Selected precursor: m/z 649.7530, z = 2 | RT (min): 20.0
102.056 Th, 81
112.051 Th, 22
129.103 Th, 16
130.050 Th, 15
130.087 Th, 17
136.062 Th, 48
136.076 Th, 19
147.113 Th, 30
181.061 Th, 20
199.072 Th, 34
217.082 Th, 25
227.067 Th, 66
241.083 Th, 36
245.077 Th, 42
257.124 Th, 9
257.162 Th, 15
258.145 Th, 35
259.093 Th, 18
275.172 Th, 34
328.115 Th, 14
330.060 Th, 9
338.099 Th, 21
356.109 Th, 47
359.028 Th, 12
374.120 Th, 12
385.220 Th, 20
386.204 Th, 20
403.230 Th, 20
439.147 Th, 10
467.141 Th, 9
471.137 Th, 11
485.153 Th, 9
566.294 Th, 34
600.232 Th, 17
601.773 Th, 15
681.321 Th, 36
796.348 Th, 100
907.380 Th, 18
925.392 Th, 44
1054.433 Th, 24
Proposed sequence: EDEEDDYQQK, 0.99
Modifications: none
Bond coverage: 8 of 9
From protein: 28 kDa heat- and acid-stable phosphoprotein (PDAP1, Q13442)
Protein positions: 64-73
Residues the ladder does not order: E1-D2
Fragment assignments:
y1 147.113
y2 275.172
y3 403.230
y4 566.294
y5 681.321
y6 796.348
y7 925.392
y8 1054.433
b2 245.077
b3 374.120
y1-H2O 129.103
y1-NH3 130.087
y2-H2O 257.162
y2-NH3 258.145
y3-H2O 385.220
y3-NH3 386.204
y7-H2O 907.380
b2-H2O 227.067
b3-H2O 356.109
b4-H2O 485.153
a1 102.056
a2 217.082
EE-H2O internal 241.083
QQ internal 257.124
EE internal 259.093
immonium Y 136.076

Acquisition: Taxon: Homo sapiens. The sample: strain: U2OS; material: cells; time: 2 h; extract: TiO2 phosphopeptide enrichment; method: SILAC; Q Exactive; fraction: TiO2 round 1, SCX fraction 01. How were the ions fragmented? By HCD.